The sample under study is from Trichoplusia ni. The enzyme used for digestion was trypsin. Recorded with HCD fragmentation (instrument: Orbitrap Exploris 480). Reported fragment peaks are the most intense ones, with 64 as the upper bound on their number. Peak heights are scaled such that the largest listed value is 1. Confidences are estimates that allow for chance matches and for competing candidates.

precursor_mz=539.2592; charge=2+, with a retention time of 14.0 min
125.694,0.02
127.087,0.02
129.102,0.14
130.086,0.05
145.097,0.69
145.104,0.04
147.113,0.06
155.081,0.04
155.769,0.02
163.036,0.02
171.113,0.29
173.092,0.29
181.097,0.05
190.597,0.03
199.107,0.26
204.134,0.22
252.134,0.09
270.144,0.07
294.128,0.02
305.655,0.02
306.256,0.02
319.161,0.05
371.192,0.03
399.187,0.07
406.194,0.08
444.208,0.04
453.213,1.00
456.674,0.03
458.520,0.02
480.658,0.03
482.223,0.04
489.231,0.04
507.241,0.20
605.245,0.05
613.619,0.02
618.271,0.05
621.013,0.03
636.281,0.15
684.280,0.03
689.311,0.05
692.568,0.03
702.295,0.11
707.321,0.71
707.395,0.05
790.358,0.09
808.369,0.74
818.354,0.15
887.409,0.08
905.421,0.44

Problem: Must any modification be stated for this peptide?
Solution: Yes, record deamidation on N9.

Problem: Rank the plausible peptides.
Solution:
  TAPTAETSN[+0.9840]GK [firm, 99%]

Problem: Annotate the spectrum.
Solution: y1-H2O at 129.102, y1-NH3 at 130.086, a2 at 145.097, y1 at 147.113, b2-H2O at 155.081, internal-PT-CO at 171.113, b2 at 173.092, internal-PT-H2O at 181.097, internal-PT at 199.107, y2 at 204.134, b3-H2O at 252.134, b3 at 270.144, y3 at 319.161, b4 at 371.192, internal-PTAE at 399.187, y4 at 406.194, y9-H2O++ at 444.208, y9++ at 453.213, y5-H2O at 489.231, y5 at 507.241, y6-H2O at 618.271, y6 at 636.281, y7-H2O at 689.311, y7 at 707.321, y8-H2O at 790.358, y8 at 808.369, y9-H2O at 887.409, y9 at 905.421